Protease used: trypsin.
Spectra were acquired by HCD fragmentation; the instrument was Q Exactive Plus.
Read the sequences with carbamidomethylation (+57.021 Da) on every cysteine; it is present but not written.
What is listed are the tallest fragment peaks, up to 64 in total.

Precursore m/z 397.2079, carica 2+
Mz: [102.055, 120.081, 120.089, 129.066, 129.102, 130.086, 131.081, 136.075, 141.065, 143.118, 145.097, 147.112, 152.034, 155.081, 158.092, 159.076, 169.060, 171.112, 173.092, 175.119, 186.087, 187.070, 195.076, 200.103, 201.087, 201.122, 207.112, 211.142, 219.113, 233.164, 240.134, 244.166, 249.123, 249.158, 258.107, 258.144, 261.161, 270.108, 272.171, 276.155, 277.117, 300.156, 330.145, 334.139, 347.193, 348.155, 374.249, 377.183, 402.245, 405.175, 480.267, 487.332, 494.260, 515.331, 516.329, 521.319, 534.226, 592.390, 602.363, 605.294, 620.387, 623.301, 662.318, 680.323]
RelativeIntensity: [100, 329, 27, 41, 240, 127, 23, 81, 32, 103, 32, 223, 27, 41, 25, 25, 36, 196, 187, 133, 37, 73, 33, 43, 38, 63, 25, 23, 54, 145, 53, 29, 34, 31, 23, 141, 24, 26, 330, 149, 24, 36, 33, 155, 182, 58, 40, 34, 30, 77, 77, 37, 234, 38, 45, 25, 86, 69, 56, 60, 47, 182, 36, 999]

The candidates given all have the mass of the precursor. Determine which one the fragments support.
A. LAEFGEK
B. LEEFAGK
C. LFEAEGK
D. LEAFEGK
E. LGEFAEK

E, which is LGEFAEK.

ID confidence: 99%
Interpreted peaks: 102.055 (E immonium), 120.081 (F immonium), 129.102 (y1-H2O), 130.086 (y1-NH3), 143.118 (a2), 147.112 (y1), 159.076 (int GE-CO), 169.060 (int GE-H2O), 171.112 (b2), 173.092 (int AE-CO), 187.070 (int GE), 201.087 (int AE), 219.113 (int FA), 249.123 (int EF-CO), 258.144 (y2-H2O), 276.155 (y2), 277.117 (int EF), 300.156 (b3), 330.145 (int EFA-H2O), 334.139 (int GEF), 347.193 (y3), 348.155 (int EFA), 405.175 (int GEFA), 494.260 (y4), 605.294 (y5-H2O), 623.301 (y5), 662.318 (y6-H2O), 680.323 (y6)